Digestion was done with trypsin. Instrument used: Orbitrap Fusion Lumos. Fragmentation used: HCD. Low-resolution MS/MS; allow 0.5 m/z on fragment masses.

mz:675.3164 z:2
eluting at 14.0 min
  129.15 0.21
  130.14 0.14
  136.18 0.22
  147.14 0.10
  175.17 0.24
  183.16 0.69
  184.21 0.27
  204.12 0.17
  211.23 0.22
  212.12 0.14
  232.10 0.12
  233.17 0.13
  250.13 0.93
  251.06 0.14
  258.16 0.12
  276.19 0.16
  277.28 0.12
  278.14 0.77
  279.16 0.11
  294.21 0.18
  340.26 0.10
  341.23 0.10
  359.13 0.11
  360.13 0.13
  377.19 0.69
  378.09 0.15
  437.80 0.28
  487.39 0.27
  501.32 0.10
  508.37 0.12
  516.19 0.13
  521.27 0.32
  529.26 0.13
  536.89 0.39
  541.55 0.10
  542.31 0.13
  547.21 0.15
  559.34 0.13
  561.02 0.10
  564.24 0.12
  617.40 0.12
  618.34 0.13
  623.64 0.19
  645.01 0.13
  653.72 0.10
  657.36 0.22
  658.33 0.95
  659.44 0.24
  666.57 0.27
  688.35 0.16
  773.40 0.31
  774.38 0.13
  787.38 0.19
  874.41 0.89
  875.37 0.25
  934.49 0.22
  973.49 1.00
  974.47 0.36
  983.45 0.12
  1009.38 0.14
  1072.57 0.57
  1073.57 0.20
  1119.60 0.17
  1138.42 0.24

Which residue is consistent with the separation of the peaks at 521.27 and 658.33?
With a residue mass of 137.06, histidine (H) matches the gap of 137.06.

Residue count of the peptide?
Length: 12 residues.

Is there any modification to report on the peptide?
No modification to report.

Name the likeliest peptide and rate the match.
NYVVTDHGSCVR
Probability correct: 99%

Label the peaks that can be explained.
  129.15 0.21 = ?
  130.14 0.14 = ?
  136.18 0.22 = imm(Y)
  147.14 0.10 = ?
  175.17 0.24 = y1
  183.16 0.69 = ?
  184.21 0.27 = ?
  204.12 0.17 = ?
  211.23 0.22 = ?
  212.12 0.14 = ?
  232.10 0.12 = ?
  233.17 0.13 = ?
  250.13 0.93 = a2
  251.06 0.14 = ?
  258.16 0.12 = ?
  276.19 0.16 = ?
  277.28 0.12 = ?
  278.14 0.77 = b2
  279.16 0.11 = ?
  294.21 0.18 = ?
  340.26 0.10 = ?
  341.23 0.10 = ?
  359.13 0.11 = b3-H2O or y3-H2O
  360.13 0.13 = b3-NH3 or y3-NH3
  377.19 0.69 = y3 or b3
  378.09 0.15 = ?
  437.80 0.28 = y8++
  487.39 0.27 = y9++ or b9++
  501.32 0.10 = ?
  508.37 0.12 = ?
  516.19 0.13 = ?
  521.27 0.32 = y5
  529.26 0.13 = ?
  536.89 0.39 = y10++
  541.55 0.10 = ?
  542.31 0.13 = ?
  547.21 0.15 = ?
  559.34 0.13 = b5-H2O
  561.02 0.10 = ?
  564.24 0.12 = ?
  617.40 0.12 = ?
  618.34 0.13 = y11++
  623.64 0.19 = ?
  645.01 0.13 = ?
  653.72 0.10 = ?
  657.36 0.22 = ?
  658.33 0.95 = y6
  659.44 0.24 = y6 iso1
  666.57 0.27 = precursor-H2O++
  688.35 0.16 = ?
  773.40 0.31 = y7
  774.38 0.13 = y7 iso1
  787.38 0.19 = ?
  874.41 0.89 = y8
  875.37 0.25 = y8 iso1
  934.49 0.22 = ?
  973.49 1.00 = y9
  974.47 0.36 = y9 iso1
  983.45 0.12 = ?
  1009.38 0.14 = ?
  1072.57 0.57 = y10
  1073.57 0.20 = y10 iso1
  1119.60 0.17 = ?
  1138.42 0.24 = ?

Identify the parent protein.
Epidermal growth factor receptor (Egfr, Q01279), residues 298 to 309.

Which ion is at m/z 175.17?
What appears at m/z 175.17 is y1, namely the last residue (R), charge 1+.